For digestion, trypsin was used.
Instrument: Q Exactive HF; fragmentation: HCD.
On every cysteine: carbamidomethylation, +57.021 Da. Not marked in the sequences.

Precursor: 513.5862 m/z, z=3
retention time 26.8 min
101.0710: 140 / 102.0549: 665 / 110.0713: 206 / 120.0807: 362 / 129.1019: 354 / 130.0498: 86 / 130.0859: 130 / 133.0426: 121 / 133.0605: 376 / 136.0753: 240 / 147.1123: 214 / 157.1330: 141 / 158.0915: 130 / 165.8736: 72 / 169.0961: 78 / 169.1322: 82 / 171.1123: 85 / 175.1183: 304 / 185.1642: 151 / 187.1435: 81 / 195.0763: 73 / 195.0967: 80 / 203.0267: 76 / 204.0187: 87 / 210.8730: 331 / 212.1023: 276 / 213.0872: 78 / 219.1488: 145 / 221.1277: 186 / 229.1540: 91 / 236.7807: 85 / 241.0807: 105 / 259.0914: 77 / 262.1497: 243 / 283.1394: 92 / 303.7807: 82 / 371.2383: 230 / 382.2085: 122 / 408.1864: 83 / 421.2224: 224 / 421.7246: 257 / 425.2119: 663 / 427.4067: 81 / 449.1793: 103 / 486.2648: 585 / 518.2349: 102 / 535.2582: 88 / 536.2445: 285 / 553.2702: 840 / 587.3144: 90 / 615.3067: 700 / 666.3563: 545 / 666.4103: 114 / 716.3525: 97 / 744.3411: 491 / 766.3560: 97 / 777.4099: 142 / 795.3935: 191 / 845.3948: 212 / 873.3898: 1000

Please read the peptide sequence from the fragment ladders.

The precursor has m/z 513.5862 and charge 3+, which gives a neutral mass of 1537.737 Da.

The y series goes from the C-terminus, and its starting value is water plus a proton (19.018):
y1 175.1183: +156.1005 = R
y2 262.1497: +87.0314 = S
y3 425.2119: +163.0622 = Y
y4 553.2702: +128.0583 = Q
y5 666.3563: +113.0861 = L/I
y6 795.3935: +129.0372 = E
How far from the last y ion to MH+? 743.35 = an open gap

Series: b; read from: N-terminus; start: a proton (1.007):
b(n) 371.2383: +370.2310 = an open gap
b(n) 486.2648: +115.0265 = D
b(n) 615.3067: +129.0419 = E
b(n) 873.3898: +258.0831 = a mass that would fit E + E

From b 615.3067, y 795.3935 and the neutral mass: 129.05 = E

The steps fix (370.2310 Da)DEEELQYSR, where a mass stands for residues that they leave open. Leu and Ile weigh the same, so both are written L.

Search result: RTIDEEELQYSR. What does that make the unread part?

The gap of 370.2310 is RTI, calculated 370.233.
The whole peptide comes to 1537.737 Da, against 1537.737 measured.

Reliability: confident
Peak assignments: 101.07 -> immonium Q, 102.05 -> immonium E, 136.08 -> immonium Y, 158.09 -> y1-NH3, 175.12 -> y1, 241.08 -> internal-EE-H2O, 259.09 -> internal-EE, 262.15 -> y2, 371.24 -> b3, 408.19 -> y3-NH3, 425.21 -> y3, 486.26 -> b4, 518.23 -> y8-H2O++, 535.26 -> y4-H2O, 536.24 -> y4-NH3, 553.27 -> y4, 587.31 -> a5, 615.31 -> b5, 666.36 -> y5, 795.39 -> y6, 845.39 -> a7, 873.39 -> b7